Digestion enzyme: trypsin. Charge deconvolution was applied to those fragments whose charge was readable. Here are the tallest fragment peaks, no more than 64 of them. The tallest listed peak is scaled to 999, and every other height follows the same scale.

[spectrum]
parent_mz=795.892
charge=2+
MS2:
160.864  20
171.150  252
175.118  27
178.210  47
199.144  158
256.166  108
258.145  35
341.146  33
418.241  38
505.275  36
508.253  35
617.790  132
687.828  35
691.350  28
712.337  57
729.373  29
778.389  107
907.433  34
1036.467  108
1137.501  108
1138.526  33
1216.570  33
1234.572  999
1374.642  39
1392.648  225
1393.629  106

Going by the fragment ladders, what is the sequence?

Precursor record: m/z 795.892 | charge 2+ | neutral mass 1589.769 Da.

y ladder (C-terminus first), start = water + proton (19.018):
y1 175.118: +156.100 = R
y(n) 418.241: +243.123 = a gap that fits D + K, or R + S (order open)
y(n) 505.275: +87.034 = S
y(n) 691.350: +186.075 = W
y(n) 778.389: +87.039 = S
y(n) 907.433: +129.044 = E
y(n) 1036.467: +129.034 = E
y(n) 1137.501: +101.034 = T
y(n) 1234.572: +97.071 = P
y(n) 1392.648: +158.076 = a gap that fits A + S, or G + T (order open)
Last y ion to MH+: 198.13 = maybe V + V

Start at 1.007 (a proton) and follow the b series from the N-terminus:
b2 199.144: +198.137 = maybe V + V
b3 256.166: +57.022 = G

Between the cleavages of b 256.166 and y 1234.572, by the precursor mass: 101.05 = T

Partial sequence: [198.137 Da]GTPTEESWS[243.123 Da]R.

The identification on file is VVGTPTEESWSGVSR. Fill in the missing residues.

The gap of 198.137 is VV, calculated 198.137.
The gap of 243.123 is GVS, calculated 243.122.
Peptide mass: 1589.769 Da (calculated).

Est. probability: 99%
Peak annotations:
1234.572 y11
171.150 a2
1392.648 y13
199.144 b2
617.790 y11^2
1137.501 y10
1036.467 y9
256.166 b3
778.389 y7
1374.642 y13-H2O
418.241 y4
505.275 y5
258.145 internal-VGT
687.828 y13-H2O^2
907.433 y8
1216.570 y11-H2O
691.350 y6
175.118 y1